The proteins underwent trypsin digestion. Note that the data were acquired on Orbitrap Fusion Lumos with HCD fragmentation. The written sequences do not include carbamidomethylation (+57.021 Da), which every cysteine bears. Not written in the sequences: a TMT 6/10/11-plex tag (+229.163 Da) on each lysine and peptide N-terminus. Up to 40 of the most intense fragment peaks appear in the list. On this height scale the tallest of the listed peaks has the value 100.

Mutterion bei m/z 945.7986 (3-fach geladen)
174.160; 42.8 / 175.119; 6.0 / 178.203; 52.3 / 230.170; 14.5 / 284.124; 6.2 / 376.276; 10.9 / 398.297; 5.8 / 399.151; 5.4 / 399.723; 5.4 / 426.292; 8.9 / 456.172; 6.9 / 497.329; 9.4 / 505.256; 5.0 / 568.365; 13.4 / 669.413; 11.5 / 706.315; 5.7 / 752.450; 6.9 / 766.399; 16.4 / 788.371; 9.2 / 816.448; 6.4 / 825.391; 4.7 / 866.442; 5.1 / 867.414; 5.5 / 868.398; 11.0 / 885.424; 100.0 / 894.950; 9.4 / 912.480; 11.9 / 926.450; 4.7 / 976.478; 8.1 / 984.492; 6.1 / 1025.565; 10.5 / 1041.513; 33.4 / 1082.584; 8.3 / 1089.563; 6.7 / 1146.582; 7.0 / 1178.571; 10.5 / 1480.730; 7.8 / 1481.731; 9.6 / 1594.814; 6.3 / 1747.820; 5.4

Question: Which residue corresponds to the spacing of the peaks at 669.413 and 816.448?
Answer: The gap comes to 147.035. The residue that fits is methionine (M) with oxidation, residue mass 147.035.

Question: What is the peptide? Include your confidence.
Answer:
* PVAATM[+15.9949]CIGPEGDLHGVPPGECAVR, firm

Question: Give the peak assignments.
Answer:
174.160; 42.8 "?" / 175.119; 6.0 "y1" / 178.203; 52.3 "?" / 230.170; 14.5 "cleaved tag" / 284.124; 6.2 "int GPE" / 376.276; 10.9 "?" / 398.297; 5.8 "a2" / 399.151; 5.4 "int PEGD" / 399.723; 5.4 "?" / 426.292; 8.9 "b2" / 456.172; 6.9 "?" / 497.329; 9.4 "b3" / 505.256; 5.0 "y4" / 568.365; 13.4 "b4" / 669.413; 11.5 "b5" / 706.315; 5.7 "?" / 752.450; 6.9 "b6-CH4SO" / 766.399; 16.4 "?" / 788.371; 9.2 "y7" / 816.448; 6.4 "b6" / 825.391; 4.7 "?" / 866.442; 5.1 "?" / 867.414; 5.5 "y8-H2O" / 868.398; 11.0 "y8-NH3" / 885.424; 100.0 "y8" / 894.950; 9.4 "?" / 912.480; 11.9 "b7-CH4SO" / 926.450; 4.7 "b16(2+)" / 976.478; 8.1 "b7" / 984.492; 6.1 "y9" / 1025.565; 10.5 "b8-CH4SO" / 1041.513; 33.4 "y10" / 1082.584; 8.3 "b9-CH4SO" / 1089.563; 6.7 "b8" / 1146.582; 7.0 "b9" / 1178.571; 10.5 "y11" / 1480.730; 7.8 "b13-CH4SO" / 1481.731; 9.6 "b13-CH4SO M+1" / 1594.814; 6.3 "?" / 1747.820; 5.4 "?"

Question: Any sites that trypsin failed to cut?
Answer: No missed cleavages.

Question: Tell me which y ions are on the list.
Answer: y1, y4, y7, y8, y9, y10 and y11.

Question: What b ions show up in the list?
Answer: b2, b3, b4, b5, b6, b7, b8, b9 and b16.

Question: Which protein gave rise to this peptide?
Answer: Betaine--homocysteine S-methyltransferase 1 (Bhmt, O35490), residues 180 to 204.